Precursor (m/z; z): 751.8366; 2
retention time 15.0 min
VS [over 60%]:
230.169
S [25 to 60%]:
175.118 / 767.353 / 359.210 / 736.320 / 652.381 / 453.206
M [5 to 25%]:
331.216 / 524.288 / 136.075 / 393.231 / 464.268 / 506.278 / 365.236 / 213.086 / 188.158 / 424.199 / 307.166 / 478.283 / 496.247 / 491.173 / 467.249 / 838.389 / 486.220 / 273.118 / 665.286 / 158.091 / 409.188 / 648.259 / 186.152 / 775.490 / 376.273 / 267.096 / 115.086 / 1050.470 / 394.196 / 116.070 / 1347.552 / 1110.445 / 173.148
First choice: (+229.16)-YAMGDAPDYDR (0.99)
Mods: a TMT 6/10/11-plex tag on the N-terminus
Molecular formula: C62[13C]4H96N15[15N]O22S
Error: -8.2 ppm
Bond coverage: 6 of 10
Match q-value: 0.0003
Order not fixed by the main ion series: M3-D5, P7-D8, Y9-D10
Peak annotations:
y1+ 175.118
y3+ 453.206
y5+ 665.286
y6+ 736.320
y10+ 1110.445
b1+ 393.231
b2+ 464.268
b5+ 767.353
b6+ 838.389
b8+ 1050.470
y1-NH3+ 158.091
y2-NH3+ 273.118
y5-NH3+ 648.259
a1+ 365.236
int(PD) 213.086
int(PDYD) 491.173
immonium Y 136.075
intact tag 230.169

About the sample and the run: Digestion: trypsin. Fragmentation used: HCD.